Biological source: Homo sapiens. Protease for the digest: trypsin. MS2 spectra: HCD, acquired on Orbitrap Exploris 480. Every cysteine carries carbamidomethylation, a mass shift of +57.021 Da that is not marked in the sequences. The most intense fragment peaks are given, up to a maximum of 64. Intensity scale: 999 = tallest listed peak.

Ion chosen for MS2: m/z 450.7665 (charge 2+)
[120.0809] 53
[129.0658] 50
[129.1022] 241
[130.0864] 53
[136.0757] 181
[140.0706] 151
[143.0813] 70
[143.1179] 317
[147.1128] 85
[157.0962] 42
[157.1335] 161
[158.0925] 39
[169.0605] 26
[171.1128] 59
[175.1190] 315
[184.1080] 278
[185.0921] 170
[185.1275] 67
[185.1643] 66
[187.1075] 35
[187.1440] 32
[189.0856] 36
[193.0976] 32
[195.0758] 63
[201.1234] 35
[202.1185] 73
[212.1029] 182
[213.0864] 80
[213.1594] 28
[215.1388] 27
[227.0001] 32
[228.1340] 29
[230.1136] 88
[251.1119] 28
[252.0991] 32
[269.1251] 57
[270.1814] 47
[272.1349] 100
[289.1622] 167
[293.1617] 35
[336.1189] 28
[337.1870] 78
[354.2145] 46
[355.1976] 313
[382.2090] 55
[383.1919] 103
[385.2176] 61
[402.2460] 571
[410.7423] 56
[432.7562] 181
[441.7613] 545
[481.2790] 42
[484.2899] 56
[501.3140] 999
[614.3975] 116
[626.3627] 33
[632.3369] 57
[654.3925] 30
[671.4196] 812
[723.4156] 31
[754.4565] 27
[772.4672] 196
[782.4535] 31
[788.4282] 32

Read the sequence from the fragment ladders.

The precursor m/z of 450.7665 at charge 2+ translates to a neutral mass of 899.518 Da.

y ladder from the C-terminus, baseline water + proton = 19.018:
y1 175.1190: +156.1012 = R
y2 289.1622: +114.0432 = N
y3 402.2460: +113.0838 = L/I
y4 501.3140: +99.0680 = V
y5 614.3975: +113.0835 = L/I
y6 671.4196: +57.0221 = G
y7 772.4672: +101.0476 = T
From the end of the y ladder to the whole peptide (MH+): 128.06 = Q

Result: QTGIVLNR, 899.519 Da (calculated). The mass differences alone cannot distinguish L from I.

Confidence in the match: 0.99
What each peak is:
501.3140  y4
671.4196  y6
402.2460  y3
441.7613  prec-H2O 2+
143.1179  int. GI-CO
175.1190  y1
772.4672  y7
212.1029  b2-H2O
289.1622  y2
614.3975  y5
383.1919  b4-NH3
272.1349  y2-NH3
230.1136  b2
213.0864  b2-NH3
202.1185  a2
185.1643  int. IV-CO
385.2176  y3-NH3
171.1128  int. GI
269.1251  b3-H2O
484.2899  y4-NH3
382.2090  b4-H2O
270.1814  int. GIV
481.2790  b5-H2O
158.0925  y1-NH3
654.3925  y6-NH3
228.1340  int. LN
213.1594  int. IV
754.4565  y7-H2O